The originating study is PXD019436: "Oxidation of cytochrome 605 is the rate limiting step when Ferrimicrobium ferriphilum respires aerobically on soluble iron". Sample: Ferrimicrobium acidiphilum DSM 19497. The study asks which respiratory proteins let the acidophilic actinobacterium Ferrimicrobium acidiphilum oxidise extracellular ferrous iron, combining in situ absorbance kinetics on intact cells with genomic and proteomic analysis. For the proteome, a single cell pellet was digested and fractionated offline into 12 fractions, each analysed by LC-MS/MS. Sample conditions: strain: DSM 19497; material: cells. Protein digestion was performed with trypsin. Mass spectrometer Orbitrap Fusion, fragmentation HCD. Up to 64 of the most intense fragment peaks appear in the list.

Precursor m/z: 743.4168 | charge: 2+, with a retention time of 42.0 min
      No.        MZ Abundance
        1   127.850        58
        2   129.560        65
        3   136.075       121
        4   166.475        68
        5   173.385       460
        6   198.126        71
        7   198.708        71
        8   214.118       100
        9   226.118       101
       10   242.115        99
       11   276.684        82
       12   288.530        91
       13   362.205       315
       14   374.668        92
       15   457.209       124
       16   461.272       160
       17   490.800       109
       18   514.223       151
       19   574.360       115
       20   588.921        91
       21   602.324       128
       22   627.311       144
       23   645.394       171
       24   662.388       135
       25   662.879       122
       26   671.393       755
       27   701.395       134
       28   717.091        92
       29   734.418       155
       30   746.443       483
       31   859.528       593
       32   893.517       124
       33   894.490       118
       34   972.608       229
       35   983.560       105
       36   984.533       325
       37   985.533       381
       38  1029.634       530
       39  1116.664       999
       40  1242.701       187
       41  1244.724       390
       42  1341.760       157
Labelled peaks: y(12) 1116.664, y(14)++ 671.393, y(9) 859.528, y(11) 1029.634, y(8) 746.443, y(13) 1244.724, y(4) 362.205, y(10) 972.608, y(7) 645.394, y(5) 461.272, precursor-H2O++ 734.418, b(5) 514.223, b(6) 627.311, y(14)-H2O++ 662.388, b(4) 457.209, y(14)-NH3++ 662.879, y(6) 574.360, int(PQ) 226.118, a(2) 214.118, b(2) 242.115, int(PQ-CO) 198.126
Peptide call: (cam)-SPQSGLLTALVGSAK (likely, 80%)
Precursor neutral mass: 1484.819 Da